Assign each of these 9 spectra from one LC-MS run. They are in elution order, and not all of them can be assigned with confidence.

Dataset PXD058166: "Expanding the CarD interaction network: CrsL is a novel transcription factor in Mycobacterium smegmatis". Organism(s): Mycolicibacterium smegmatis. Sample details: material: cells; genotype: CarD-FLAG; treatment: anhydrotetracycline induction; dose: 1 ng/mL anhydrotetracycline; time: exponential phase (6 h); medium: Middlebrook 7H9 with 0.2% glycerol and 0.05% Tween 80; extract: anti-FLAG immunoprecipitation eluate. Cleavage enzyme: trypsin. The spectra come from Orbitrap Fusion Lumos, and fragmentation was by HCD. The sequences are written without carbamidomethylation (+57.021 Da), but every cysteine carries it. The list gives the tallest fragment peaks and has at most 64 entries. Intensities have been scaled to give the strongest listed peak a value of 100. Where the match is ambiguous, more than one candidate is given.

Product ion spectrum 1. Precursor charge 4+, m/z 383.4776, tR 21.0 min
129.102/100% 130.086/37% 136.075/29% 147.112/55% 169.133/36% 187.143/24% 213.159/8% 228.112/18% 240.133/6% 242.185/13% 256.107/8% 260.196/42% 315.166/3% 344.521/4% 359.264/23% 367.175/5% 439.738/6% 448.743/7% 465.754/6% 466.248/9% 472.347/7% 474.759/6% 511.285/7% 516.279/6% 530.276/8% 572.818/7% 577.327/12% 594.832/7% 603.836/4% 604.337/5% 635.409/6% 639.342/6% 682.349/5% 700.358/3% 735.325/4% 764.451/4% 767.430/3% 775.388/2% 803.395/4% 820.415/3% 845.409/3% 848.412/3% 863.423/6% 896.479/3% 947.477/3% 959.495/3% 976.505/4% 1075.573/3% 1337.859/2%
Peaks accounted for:
y1 147.112
y2 260.196
y3 359.264
y4 472.347
y5 635.409
y6 764.451
y10(2+) 594.832
b5 511.285
b6 639.342
b7 767.430
b8 896.479
b8(2+) 448.743
b9(2+) 530.276
y1-H2O 129.102
y1-NH3 130.086
y2-H2O 242.185
b8-H2O(2+) 439.738
a2 187.143
internal LV 213.159
Imm-Y 136.075
ID: TIKGE[-18.0106]QKEYLVLK [low, 45%] / T[-18.0106]IKGEQKEYLVLK [low, 40%]
The doubt is over which residue is modified.

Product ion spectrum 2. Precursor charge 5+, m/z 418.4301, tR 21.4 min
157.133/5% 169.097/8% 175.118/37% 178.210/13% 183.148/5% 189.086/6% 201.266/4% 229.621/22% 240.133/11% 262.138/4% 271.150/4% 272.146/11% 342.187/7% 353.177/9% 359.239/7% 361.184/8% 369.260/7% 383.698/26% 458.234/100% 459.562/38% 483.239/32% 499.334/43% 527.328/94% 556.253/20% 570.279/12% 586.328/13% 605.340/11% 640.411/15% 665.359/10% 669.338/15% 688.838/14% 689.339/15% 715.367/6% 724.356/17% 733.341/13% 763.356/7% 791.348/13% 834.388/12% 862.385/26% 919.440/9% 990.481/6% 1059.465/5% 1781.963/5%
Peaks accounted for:
y1 175.118
y3 361.184
y4 458.234
y4(2+) 229.621
y5 586.328
y6 715.367
y12(2+) 688.838
y12(3+) 459.562
y13(2+) 724.356
y13(3+) 483.239
b3 369.260
b5 527.328
b6 640.411
b12(2+) 605.340
a5 499.334
internal PA 169.097
internal GGR 271.150
internal AGGR 342.187
y12(2+) iso1 689.339
ID: RLVSAIAGGRPMYEKPADR via the M+1 peak [high, 99%]

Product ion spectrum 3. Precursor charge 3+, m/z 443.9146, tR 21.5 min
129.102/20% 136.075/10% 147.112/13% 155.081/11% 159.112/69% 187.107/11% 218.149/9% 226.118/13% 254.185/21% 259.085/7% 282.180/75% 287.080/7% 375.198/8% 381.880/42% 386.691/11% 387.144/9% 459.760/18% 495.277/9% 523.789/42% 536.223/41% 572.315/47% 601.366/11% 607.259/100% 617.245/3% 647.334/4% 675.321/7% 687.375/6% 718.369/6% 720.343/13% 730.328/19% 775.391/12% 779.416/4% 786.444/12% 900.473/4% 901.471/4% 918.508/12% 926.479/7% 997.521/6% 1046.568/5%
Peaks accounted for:
y1 147.112
y2 218.149
y8 918.508
y8(2+) 459.760
y9(2+) 495.277
y10 1046.568
y10(2+) 523.789
y11(2+) 572.315
y11(3+) 381.880
b2 187.107
b8 779.416
y1-H2O 129.102
a2 159.112
internal PGA 226.118
ID: SVPGAPNRVSFAK [high, 99%]

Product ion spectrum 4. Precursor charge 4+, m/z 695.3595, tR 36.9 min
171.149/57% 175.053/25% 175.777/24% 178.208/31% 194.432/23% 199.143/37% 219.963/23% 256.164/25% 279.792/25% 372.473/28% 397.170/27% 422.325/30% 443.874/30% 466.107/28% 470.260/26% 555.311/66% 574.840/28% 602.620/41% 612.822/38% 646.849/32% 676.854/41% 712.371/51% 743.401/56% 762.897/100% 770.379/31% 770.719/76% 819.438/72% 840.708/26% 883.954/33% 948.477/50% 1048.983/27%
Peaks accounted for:
y9(2+) 555.311
y10(2+) 612.822
y11(2+) 676.854
y12(2+) 712.371
y13(2+) 762.897
y14(2+) 819.438
y15(2+) 883.954
y16(2+) 948.477
y20(3+) 770.379
b2 199.143
b3 256.164
b5 470.260
a2 171.149
y20(3+) iso1 770.719
ID: VVGVDPTTNEEITAQN[+0.9840]GRYGPYLKR [fairly high, 90%]

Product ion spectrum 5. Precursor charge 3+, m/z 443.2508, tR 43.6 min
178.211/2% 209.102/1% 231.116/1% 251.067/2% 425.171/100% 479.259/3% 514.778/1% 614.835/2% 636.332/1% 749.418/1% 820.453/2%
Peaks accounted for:
y5 636.332
y6 749.418
y7 820.453
y8(2+) 479.259
y9(2+) 514.778
y11(2+) 614.835
ID: VSLAHALIGW[+31.9898]TK [very low, 35%]

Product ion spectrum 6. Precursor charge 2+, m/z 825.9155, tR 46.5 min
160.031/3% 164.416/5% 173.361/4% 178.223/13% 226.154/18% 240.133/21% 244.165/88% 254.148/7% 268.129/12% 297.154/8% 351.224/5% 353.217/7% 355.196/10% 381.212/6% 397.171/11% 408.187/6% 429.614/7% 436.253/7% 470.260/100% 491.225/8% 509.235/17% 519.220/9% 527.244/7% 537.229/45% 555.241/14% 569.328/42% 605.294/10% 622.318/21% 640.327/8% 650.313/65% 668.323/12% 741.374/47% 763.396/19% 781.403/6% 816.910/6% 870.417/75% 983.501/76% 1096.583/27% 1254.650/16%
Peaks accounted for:
y2 244.165
y4 470.260
y5 569.328
y7 741.374
y8 870.417
y9 983.501
y10 1096.583
y12 1254.650
b3 268.129
b4 397.171
b6 555.241
b7 668.323
b8 781.403
y2-H2O 226.154
y3-H2O 355.196
b6-H2O 537.229
b7-H2O 650.313
b8-H2O 763.396
a3 240.133
a6 527.244
a7 640.327
precursor-H2O(2+) 816.910
ID: N[-17.0265]GLEGTLIEGDVPEPK [medium, 70%]

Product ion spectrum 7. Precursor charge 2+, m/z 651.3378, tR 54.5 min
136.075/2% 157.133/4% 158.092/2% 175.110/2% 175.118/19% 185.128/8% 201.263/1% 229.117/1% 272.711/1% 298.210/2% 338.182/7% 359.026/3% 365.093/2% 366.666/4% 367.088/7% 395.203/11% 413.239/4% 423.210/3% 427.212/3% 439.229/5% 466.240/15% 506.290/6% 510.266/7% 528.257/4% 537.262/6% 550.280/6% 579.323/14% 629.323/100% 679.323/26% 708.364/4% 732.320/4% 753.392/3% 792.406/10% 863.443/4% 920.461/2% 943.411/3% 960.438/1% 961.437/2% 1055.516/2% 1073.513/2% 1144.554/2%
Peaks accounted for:
y1 175.118
y2 338.182
y3 439.229
y4 510.266
b2 185.128
b3 298.210
b5 550.280
b6 679.323
b7 792.406
b8 863.443
y1-NH3 158.092
a2 157.133
Imm-Y 136.075
ID: LALDLEIATYR and an aluminium ion in place of three protons (+23.958 Da), position not fixed by the fragments [medium, 80%] / LALDIEIATYR with an aluminium ion in place of three protons (+23.958 Da) (unlocalised) [very low, 10%]
Mass alone cannot separate the I and L versions.

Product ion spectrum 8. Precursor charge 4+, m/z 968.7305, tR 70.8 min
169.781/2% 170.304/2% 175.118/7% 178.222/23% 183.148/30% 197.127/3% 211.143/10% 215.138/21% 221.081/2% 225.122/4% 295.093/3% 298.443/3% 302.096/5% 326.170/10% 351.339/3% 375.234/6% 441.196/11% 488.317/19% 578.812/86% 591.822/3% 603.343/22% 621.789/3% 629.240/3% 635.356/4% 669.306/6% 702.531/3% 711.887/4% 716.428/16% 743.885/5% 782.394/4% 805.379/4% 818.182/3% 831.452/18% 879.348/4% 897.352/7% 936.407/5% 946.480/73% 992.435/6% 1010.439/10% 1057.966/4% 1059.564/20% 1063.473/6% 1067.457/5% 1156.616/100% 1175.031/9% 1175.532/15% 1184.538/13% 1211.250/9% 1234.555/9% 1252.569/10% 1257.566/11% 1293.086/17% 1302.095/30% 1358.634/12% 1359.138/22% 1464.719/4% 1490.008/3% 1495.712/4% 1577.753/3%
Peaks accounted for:
y1 175.118
y3 375.234
y4 488.317
y5 603.343
y6 716.428
y7 831.452
y8 946.480
y9 1059.564
y10 1156.616
y10(2+) 578.812
y11(2+) 635.356
b8 897.352
b9 1010.439
b11 1252.569
b25(2+) 1302.095
b26(2+) 1358.634
b2-H2O 225.122
b8-H2O 879.348
b9-H2O 992.435
b11-H2O 1234.555
b23-NH3(2+) 1184.538
b24-H2O(2+) 1257.566
b25-H2O(2+) 1293.086
a2 215.138
internal LP-CO 183.148
internal LP 211.143
internal N[+0.9840]AD 302.096
internal PID 326.170
internal PIDD 441.196
internal PIDDLD 669.306
b26(2+) iso1 1359.138
ID: ELN[+0.9840]ADSEHIEIGPSPAEADHIASFALPIDDLDLTVR [medium, 80%]

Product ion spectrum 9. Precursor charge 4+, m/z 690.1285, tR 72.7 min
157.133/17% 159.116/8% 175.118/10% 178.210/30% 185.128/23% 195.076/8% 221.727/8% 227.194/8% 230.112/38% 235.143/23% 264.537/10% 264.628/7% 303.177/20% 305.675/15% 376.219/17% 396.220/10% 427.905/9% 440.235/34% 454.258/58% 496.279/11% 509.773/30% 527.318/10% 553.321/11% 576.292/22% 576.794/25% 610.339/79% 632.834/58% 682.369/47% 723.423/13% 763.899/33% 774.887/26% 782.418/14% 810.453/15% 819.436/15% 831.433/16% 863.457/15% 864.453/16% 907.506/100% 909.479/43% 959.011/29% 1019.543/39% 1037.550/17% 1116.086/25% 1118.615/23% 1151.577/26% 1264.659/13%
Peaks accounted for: no assignments
ID: none found